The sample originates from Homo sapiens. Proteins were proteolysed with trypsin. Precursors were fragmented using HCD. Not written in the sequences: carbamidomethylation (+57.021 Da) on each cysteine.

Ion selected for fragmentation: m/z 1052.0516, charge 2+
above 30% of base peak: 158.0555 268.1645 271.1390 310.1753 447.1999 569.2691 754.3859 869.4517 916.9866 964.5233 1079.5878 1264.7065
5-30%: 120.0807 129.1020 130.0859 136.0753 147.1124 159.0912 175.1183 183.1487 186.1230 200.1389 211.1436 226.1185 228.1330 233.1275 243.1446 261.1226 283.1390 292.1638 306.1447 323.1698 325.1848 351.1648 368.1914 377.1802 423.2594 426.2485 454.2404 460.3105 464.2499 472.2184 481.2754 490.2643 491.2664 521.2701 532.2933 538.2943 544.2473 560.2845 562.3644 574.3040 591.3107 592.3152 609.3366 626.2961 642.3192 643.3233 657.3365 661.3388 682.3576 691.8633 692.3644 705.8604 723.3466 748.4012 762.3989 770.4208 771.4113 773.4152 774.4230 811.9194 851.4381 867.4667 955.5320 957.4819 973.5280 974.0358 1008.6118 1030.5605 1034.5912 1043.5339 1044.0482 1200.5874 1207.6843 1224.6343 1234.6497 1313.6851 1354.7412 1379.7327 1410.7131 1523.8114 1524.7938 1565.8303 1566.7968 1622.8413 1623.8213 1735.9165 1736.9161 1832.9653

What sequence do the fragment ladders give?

The precursor m/z of 1052.0516 at charge 2+ translates to a neutral mass of 2102.089 Da.

With water plus a proton (19.018) as the starting point, the y ladder from the C-terminus reads:
y1 147.1124: +128.0946 = K
y2 310.1753: +163.0629 = Y
y3 423.2594: +113.0841 = L/I
y4 609.3366: +186.0772 = W
y6 869.4517: +260.1151 = a mass that would fit L/I + M(+15.99), or P + Y
y8 1079.5878: +210.1361 = a mass that would fit L/I + P
y9 1207.6843: +128.0965 = K
y10 1264.7065: +57.0222 = G
y11 1379.7327: +115.0262 = D
y13 1622.8413: +243.1086 = a mass that would fit D + K, or G + W
y14 1735.9165: +113.0752 = L/I
y15 1832.9653: +97.0488 = P
Subtract the last y ion from the whole peptide (MH+): 270.13 = a mass that would fit N + R

Series: b; read from: N-terminus; start: a proton (1.007):
b1 158.0555: +157.0482 = N with the terminal +43.01
b2 271.1390: +113.0835 = L/I
b3 368.1914: +97.0524 = P
b4 481.2754: +113.0840 = L/I
b5 538.2943: +57.0189 = G
b 1234.6497: +696.3554 = an unassigned stretch

Between the cleavages of b 538.2943 and y 1379.7327, by the precursor mass: 186.08 = W

Combined: [Carbamyl]-NLPLGWDGK<210.1361><260.1151>WLYK. These steps give only the mass of each gap. I and L are not distinguished.

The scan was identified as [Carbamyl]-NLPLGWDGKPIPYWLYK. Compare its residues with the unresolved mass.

Gap 210.1361 -> PI (210.137)
Gap 260.1151 -> PY (260.116)
Its calculated mass is 2102.099 Da, and the precursor gives 2102.089.

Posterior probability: 99%
Annotation: 869.45 = y6 | 1079.59 = y8 | 916.99 = y15(2+) | 158.06 = b1 | 310.18 = y2 | 271.14 = b2 | 569.27 = internal-PLGWD | 1264.71 = y10 | 268.16 = internal-PLG | 964.52 = y16-H2O(2+) | 447.20 = internal-PYW | 183.15 = internal-LP-CO | 1379.73 = y11 | 129.10 = y1-H2O | 423.26 = y3 | 560.28 = internal-IPYW | 211.14 = internal-LP | 609.34 = y4 | 159.09 = immonium W | 368.19 = b3 | 147.11 = y1 | 1622.84 = y13 | 1832.97 = y15 | 974.04 = y16(2+)+i | 261.12 = internal-PY | 657.34 = internal-PIPYW | 130.09 = y1-NH3 | 973.53 = y16(2+) | 811.92 = y13(2+) | 592.32 = y4-NH3 | 136.08 = immonium Y | 243.14 = a2 | 723.35 = internal-PYWLY | 233.13 = internal-PY-CO | 454.24 = internal-PLGW | 770.42 = internal-PIPYWL | 351.16 = b3-NH3 | 1207.68 = y9 | 464.25 = b4-NH3 | 538.29 = b5 | 1736.92 = y14+i | 186.12 = internal-GK | 1313.69 = b12-H2O | 521.27 = b5-NH3 | 292.16 = y2-H2O | 481.28 = b4 | 1234.65 = b11 | 1735.92 = y14 | 1043.53 = p-NH3(2+) | 472.22 = internal-LGWD | 626.30 = internal-YWLY